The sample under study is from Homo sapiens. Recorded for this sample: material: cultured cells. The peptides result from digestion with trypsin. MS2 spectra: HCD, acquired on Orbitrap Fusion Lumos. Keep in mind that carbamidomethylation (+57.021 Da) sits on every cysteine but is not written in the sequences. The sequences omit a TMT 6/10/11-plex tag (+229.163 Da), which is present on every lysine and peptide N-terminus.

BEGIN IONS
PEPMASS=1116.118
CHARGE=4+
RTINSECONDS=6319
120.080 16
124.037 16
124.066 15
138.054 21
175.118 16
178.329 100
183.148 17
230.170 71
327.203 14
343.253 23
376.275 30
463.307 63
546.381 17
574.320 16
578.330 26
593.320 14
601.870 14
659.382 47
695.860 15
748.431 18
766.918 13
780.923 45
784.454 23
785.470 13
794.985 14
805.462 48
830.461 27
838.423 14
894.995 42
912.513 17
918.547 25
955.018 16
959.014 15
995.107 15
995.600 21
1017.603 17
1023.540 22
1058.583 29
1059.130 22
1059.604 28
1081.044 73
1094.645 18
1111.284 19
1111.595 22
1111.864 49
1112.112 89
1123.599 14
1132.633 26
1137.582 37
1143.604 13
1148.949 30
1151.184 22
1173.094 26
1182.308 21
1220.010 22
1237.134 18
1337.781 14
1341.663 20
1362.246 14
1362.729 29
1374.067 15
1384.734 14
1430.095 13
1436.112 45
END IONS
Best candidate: ILQCTKDNEVEQEDLAQSLSLVKDVIGAVDSK, almost certain
Elemental formula: C182[13C]16H334N44[15N]4O64S
Calculated mass: 4460.4495 Da
Matched intensity: 60%
Observed mass: 4460.443 Da
Residues the ladder does not order: L2-K6, N8-E9, S18-L21, V22-K23, A28-V29
Assignments: 230.17 -> tag ion | 343.25 -> b1 | 376.28 -> y1 | 463.31 -> y2 | 578.33 -> y3 | 601.87 -> b6(2+) | 659.38 -> b7(2+) | 748.43 -> y5 | 780.92 -> b9(2+) | 794.99 -> y11(2+) | 805.46 -> y6 | 830.46 -> b10(2+) | 895.00 -> b11(2+) | 918.55 -> y7 | 959.01 -> b12(2+) | 995.11 -> y15(2+) | 1017.60 -> y8 | 1023.54 -> b13(2+) | 1059.13 -> y16(2+) | 1081.04 -> b14(2+) | 1094.65 -> y17(2+) | 1111.60 -> precursor-H2O(4+) | 1111.86 -> precursor-NH3(4+) | 1112.11 -> precursor-NH3(4+) 13C | 1132.63 -> y9 | 1137.58 -> b15(2+) | 1148.95 -> b24(3+) | 1151.18 -> y18(2+) | 1173.09 -> b16(2+) | 1237.13 -> b17(2+) | 1362.73 -> b31(3+)